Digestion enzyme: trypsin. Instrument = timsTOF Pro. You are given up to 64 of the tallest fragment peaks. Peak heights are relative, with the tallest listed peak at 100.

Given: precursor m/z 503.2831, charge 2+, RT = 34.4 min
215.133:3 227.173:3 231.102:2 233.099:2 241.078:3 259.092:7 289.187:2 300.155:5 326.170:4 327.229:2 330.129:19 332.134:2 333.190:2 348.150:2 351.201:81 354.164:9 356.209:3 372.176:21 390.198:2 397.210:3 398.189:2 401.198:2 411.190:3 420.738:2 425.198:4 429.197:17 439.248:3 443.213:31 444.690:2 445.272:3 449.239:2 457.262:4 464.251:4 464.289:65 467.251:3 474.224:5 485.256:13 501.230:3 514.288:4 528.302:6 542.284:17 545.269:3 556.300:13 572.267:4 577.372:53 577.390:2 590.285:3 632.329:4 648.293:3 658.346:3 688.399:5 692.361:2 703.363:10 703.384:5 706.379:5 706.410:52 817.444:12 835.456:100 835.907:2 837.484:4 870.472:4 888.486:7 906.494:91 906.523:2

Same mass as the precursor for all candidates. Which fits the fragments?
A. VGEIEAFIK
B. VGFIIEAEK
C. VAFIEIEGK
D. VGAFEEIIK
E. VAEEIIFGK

E, namely VAEEIIFGK. In terms of matched b and y ions, the counts are 1 for A, 1 for B, 3 for C, 1 for D and 10 for E.

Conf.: 99%
Ion assignments:
* 835.456 = y7
* 906.494 = y8
* 351.201 = y3
* 464.289 = y4
* 577.372 = y5
* 706.410 = y6
* 443.213 = int(AEEI)
* 372.176 = int(EEI)
* 330.129 = int(AEE)
* 429.197 = b4
* 542.284 = b5
* 817.444 = y7-H2O
* 354.164 = int(EEI-H2O)
* 259.092 = int(EE)
* 888.486 = y8-H2O
* 688.399 = y6-H2O
* 300.155 = b3
* 514.288 = a5
* 411.190 = b4-H2O
* 333.190 = y3-H2O
* 289.187 = y5²⁺